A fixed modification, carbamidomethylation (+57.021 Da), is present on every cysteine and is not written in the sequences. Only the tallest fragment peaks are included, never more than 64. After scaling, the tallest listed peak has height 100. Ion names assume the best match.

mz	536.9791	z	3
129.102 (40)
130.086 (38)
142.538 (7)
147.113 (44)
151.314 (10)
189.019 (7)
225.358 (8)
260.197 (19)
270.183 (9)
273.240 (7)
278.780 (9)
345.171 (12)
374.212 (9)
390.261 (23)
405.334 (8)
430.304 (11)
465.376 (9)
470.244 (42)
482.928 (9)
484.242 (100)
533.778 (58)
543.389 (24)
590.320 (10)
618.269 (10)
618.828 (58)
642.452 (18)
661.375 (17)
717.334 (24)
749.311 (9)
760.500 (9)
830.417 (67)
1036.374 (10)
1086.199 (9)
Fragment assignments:
484.242  b8++
830.417  b7
618.828  b11++
533.778  b9++
147.113  y1
129.102  y1-H2O
130.086  y1-NH3
543.389  y5
717.334  b6
390.261  y7++
260.197  y2
642.452  y6
430.304  y4
590.320  b10++
618.269  b5
270.183  int VLG
Candidates, best first:
1. MDRQSVLHVLGILK: firm, 99%
Elemental formula: C71H125N21O19S; Calculated mass: 1607.9181 Da; Cleavages seen: 9 of 13; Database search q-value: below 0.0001; Measured neutral mass: 1607.915 Da; Order not shown by the fragments: M1-S5

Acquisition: The protein sample was treated with trypsin for digestion. The mass spectrometer used was Orbitrap Exploris 480, with HCD as the fragmentation method.